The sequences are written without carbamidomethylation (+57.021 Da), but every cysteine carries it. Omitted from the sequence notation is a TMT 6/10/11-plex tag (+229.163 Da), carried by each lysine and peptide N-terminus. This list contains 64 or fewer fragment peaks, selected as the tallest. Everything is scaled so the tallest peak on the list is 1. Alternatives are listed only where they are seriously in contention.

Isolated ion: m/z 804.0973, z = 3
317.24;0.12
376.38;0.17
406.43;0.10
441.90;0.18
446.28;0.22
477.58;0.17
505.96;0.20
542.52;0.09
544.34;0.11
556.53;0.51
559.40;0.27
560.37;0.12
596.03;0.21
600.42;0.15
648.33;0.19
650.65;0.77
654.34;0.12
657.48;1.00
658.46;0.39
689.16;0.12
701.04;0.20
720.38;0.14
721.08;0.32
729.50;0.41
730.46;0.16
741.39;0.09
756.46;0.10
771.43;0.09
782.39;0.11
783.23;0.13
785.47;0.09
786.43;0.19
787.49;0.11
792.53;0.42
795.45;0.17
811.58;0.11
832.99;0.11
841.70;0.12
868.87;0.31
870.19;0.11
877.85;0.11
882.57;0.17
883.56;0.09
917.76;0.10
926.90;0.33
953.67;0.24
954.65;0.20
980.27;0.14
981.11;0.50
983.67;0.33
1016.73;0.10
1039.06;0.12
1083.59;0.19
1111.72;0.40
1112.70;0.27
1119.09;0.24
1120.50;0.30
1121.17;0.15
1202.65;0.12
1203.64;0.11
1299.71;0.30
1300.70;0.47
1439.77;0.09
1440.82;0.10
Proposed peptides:
1. SGVALPGAAGTPADSEAGLLEAAR [99%]
PTMs: only the fixed ones
Elemental formula: C100[13C]4H173N28[15N]O36
Protein match: Inactive phospholipase C-like protein 1 (PLCL1, Q15111)
Observed mass: 2409.270 Da
Order not fixed by the main ion series: S1-A4, P6-G7, A13-D14, E16-A17, E21-R24
Fragment assignments: 317.24 [y3 or b1], 446.28 [y4], 544.34 [b4], 556.53 [b11^2+], 559.40 [y5], 560.37 [y5 13C], 596.03 [b12-H2O^2+], 650.65 [y13^2+], 657.48 [b5], 658.46 [b5 13C], 689.16 [b14-H2O^2+], 701.04 [y14^2+], 729.50 [y7], 730.46 [y7 13C], 741.39 [b15^2+], 811.58 [b7], 841.70 [b17^2+], 870.19 [b18^2+], 882.57 [b8], 883.56 [b8 13C], 917.76 [b19-H2O^2+], 926.90 [b19^2+], 953.67 [b9], 1016.73 [y10], 1111.72 [b11], 1112.70 [b11 13C], 1202.65 [y12], 1203.64 [y12 13C], 1299.71 [y13], 1439.77 [y15-H2O]

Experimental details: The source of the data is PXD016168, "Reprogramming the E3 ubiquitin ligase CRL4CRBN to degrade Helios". Source organism: Homo sapiens. The sample: run type: fraction series; strain: Jurkat; material: cells; health: T-cell acute lymphoblastic leukemia cell line; time: 4 hours; tmt channels: vehicle (DMSO) x3, ALV1 1 µM, ALV2 1 µM; fraction: 23. Digestion was done with trypsin. Instrument: Orbitrap Fusion Lumos, CID. Fragment masses are of low resolution, good to about 0.5 m/z.